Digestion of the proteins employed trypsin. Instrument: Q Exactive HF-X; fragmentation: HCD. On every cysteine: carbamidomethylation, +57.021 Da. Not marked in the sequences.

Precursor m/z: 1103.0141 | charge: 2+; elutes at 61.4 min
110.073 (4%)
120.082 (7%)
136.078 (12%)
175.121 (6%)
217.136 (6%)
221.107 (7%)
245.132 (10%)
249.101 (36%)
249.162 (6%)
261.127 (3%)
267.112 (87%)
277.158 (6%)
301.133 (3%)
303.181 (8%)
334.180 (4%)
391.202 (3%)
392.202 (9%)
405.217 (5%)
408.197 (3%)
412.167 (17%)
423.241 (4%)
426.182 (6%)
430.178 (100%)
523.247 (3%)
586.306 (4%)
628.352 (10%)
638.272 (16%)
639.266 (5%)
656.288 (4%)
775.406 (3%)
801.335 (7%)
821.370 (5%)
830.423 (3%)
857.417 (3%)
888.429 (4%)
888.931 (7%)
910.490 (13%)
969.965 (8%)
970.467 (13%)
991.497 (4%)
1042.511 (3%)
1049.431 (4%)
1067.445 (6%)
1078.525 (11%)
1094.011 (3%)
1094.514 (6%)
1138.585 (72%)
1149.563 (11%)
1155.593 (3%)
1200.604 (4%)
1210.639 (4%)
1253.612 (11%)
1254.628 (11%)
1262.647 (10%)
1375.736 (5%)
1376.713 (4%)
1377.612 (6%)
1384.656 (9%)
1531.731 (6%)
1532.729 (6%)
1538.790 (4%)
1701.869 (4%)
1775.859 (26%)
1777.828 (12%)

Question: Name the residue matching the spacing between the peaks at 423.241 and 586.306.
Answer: The gap amounts to 163.065; the matching residue is tyrosine (Y) at residue mass 163.063.

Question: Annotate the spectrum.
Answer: 110.073 [imm. H]; 120.082 [imm. F]; 136.078 [imm. Y]; 175.121 [y1]; 217.136 [int(PF-CO)]; 245.132 [int(PF)]; 249.101 [b2-H2O]; 249.162 [int(LY-CO)]; 261.127 [int(YP)]; 267.112 [b2]; 277.158 [int(LY)]; 301.133 [int(HY)]; 391.202 [int(NLY)]; 392.202 [int(PFF)]; 408.197 [int(YPF)]; 412.167 [b3-H2O]; 423.241 [y3]; 430.178 [b3]; 523.247 [int(PFFM)]; 586.306 [y4]; 638.272 [int(PFFMD)]; 639.266 [b10-H2O++]; 656.288 [b5-H2O]; 821.370 [b6]; 888.429 [y14++]; 888.931 [y14++ isotope]; 910.490 [y7]; 969.965 [y15++]; 970.467 [y15++ isotope]; 1049.431 [b8-H2O]; 1067.445 [b8]; 1094.011 [p-H2O++]; 1094.514 [p-H2O++ isotope]; 1138.585 [y9]; 1253.612 [y10]; 1384.656 [y11]; 1531.731 [y12]; 1532.729 [y12 isotope]; 1775.859 [y14]

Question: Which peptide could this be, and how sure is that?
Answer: EHYPFFMDPMPNLYFTR
Assignment confidence: very strong
Probable second peptide in the scan: YGIAVYYIIASSEASSNLQR [z=2] - 303.181 [y2]; 334.180 [b3]; 405.217 [b4]; 830.423 [b7]; 991.497 [y9]; 1078.525 [y10]; 1149.563 [y11]; 1262.647 [y12]; 1375.736 [y13]; 1701.869 [y15]